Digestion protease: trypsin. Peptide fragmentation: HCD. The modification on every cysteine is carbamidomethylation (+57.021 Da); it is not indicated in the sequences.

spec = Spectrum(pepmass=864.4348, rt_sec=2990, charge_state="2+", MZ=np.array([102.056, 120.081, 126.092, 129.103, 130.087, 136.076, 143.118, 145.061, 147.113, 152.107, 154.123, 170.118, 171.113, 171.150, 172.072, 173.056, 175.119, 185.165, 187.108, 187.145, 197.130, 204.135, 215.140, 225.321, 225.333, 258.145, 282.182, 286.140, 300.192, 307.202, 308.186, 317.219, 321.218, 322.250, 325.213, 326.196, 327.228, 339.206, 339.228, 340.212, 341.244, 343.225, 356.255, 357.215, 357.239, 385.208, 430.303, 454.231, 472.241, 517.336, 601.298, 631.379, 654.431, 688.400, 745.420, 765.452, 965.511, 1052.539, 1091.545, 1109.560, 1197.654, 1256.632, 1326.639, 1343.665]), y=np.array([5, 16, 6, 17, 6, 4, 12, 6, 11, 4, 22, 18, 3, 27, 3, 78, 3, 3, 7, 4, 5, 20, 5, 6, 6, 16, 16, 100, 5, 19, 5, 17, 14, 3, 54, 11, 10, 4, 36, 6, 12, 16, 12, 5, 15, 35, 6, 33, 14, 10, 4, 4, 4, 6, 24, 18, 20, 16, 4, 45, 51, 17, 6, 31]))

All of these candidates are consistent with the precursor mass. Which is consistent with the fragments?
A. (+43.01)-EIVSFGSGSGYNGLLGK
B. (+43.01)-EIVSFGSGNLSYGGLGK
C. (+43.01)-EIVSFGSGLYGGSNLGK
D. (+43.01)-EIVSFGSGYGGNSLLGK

(+43.01)-EIVSFGSGYGGNSLLGK (D). Matches among the b and y ions: 13 for A, 12 for B, 12 for C and 17 for D.

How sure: 0.90
What each peak is: immonium E (102.056) | immonium F (120.081) | y1-H2O (129.103) | y1-NH3 (130.087) | immonium Y (136.076) | LG-CO internal (143.118) | a1 (145.061) | y1 (147.113) | LG internal (171.113) | GN internal (172.072) | b1 (173.056) | y2-NH3 (187.108) | y2 (204.135) | a2 (258.145) | b2 (286.140) | y3-NH3 (300.192) | y3 (317.219) | a3 (357.215) | b3 (385.208) | y4 (430.303) | b4-H2O (454.231) | b4 (472.241) | y5 (517.336) | b5-H2O (601.298) | y6 (631.379) | y7 (688.400) | y8 (745.420) | y10 (965.511) | y11 (1052.539) | y12-H2O (1091.545) | y12 (1109.560) | y13 (1256.632) | y14-NH3 (1326.639) | y14 (1343.665)